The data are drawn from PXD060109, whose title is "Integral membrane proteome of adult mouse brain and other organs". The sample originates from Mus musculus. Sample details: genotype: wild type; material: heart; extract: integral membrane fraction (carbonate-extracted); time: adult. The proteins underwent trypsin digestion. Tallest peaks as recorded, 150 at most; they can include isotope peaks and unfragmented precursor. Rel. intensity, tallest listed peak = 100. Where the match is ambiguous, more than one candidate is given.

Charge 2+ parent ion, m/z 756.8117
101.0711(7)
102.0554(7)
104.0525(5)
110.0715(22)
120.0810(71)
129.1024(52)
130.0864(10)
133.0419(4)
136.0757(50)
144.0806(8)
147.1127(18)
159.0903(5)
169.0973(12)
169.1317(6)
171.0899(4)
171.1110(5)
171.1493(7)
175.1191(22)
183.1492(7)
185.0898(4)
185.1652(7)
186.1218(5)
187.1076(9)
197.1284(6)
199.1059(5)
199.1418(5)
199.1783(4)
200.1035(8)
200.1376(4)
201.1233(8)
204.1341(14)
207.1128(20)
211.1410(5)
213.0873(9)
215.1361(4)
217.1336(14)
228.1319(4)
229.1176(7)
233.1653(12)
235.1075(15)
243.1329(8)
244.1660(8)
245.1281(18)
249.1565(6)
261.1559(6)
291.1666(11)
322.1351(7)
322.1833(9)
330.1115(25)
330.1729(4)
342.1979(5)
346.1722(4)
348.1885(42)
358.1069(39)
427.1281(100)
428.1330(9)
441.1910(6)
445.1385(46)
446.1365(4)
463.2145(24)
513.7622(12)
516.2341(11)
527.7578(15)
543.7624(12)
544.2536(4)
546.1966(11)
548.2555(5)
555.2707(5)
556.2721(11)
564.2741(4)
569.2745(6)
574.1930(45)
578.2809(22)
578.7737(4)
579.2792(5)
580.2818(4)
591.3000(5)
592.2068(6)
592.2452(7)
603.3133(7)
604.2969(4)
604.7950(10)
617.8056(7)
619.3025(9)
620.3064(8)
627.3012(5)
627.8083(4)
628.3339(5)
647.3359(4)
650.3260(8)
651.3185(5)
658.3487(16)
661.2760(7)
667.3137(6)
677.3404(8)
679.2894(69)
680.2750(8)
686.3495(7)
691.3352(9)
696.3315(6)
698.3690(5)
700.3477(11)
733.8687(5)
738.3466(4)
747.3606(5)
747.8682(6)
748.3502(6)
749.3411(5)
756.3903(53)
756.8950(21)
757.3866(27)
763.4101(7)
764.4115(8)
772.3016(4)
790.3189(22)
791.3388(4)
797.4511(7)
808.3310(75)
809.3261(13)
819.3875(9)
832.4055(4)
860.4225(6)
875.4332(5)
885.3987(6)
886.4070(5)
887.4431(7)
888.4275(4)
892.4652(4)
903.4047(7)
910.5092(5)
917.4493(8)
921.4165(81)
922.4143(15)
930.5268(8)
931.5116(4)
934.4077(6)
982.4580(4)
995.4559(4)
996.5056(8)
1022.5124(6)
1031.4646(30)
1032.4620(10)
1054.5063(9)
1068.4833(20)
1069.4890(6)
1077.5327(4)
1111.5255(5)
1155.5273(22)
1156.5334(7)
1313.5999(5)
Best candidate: C[Pyro-carbamidomethyl]DVSFLESEDGSGK
Confidence in the match: 70%
Labelled peaks: E immonium = 102.0554, F immonium = 120.0810, y1-18 = 129.1024, y1-17 = 130.0864, y1 = 147.1127, y2-18 = 186.1218, y2-17 = 187.1076, y2 = 204.1341, int. SF-28 = 207.1128, int. SF = 235.1075, int. LE = 243.1329, y3 = 291.1666, a3 = 330.1115, y4 = 348.1885, b3 = 358.1069, b4-18 = 427.1281, b4-18 isotope = 428.1330, b4 = 445.1385, y5 = 463.2145, b5-18 = 574.1930, b5 = 592.2068, y7-18 = 661.2760, y7 = 679.2894, y8-18 = 790.3189, y8 = 808.3310, y9-18 = 903.4047, y9 = 921.4165, y9 isotope = 922.4143, y10 = 1068.4833, y10 isotope = 1069.4890